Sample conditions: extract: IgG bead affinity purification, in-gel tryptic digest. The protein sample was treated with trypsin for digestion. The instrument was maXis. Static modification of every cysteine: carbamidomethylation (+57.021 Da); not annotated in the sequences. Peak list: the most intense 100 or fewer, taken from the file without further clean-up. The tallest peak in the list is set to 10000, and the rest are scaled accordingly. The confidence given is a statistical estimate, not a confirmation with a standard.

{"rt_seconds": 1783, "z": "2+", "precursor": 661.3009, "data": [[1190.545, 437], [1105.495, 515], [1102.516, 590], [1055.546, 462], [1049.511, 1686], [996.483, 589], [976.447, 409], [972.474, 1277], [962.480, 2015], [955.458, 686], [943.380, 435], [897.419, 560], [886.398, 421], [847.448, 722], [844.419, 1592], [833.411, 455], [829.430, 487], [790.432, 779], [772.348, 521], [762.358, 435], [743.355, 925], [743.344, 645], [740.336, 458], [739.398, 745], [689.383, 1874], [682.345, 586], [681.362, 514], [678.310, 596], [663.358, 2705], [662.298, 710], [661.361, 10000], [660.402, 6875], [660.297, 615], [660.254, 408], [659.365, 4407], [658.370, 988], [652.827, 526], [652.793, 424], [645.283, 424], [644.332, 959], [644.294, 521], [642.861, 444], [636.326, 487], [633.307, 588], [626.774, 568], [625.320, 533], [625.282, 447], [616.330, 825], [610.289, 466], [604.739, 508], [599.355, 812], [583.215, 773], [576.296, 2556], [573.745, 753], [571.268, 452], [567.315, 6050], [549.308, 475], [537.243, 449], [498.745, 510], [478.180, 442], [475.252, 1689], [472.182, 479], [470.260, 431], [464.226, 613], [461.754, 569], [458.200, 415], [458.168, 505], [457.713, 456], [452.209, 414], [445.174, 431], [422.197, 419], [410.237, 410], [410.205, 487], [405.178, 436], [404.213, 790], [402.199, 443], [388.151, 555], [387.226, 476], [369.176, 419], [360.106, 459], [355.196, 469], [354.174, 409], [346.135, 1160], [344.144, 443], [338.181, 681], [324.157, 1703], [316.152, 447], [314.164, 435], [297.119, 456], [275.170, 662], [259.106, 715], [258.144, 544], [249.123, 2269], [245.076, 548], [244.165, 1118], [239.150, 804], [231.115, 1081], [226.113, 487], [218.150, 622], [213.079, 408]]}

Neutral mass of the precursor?
M = (m/z − 1.00728) × 2 = 1320.587 Da.

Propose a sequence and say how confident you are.
1) MSMQYNPPEPK - very high

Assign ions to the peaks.
567.32 (y5), 663.36 (y6-H2O), 324.16 (int PPE), 844.42 (y7), 972.47 (y8), 244.17 (y2), 955.46 (y8-NH3), 681.36 (y6), 549.31 (y5-H2O), 355.20 (y3-H2O), 478.18 (b4), 1190.55 (y10), 470.26 (y4), 652.79 (precursor-NH3++)

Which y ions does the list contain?
y2, y4, y5, y6, y7, y8 and y10.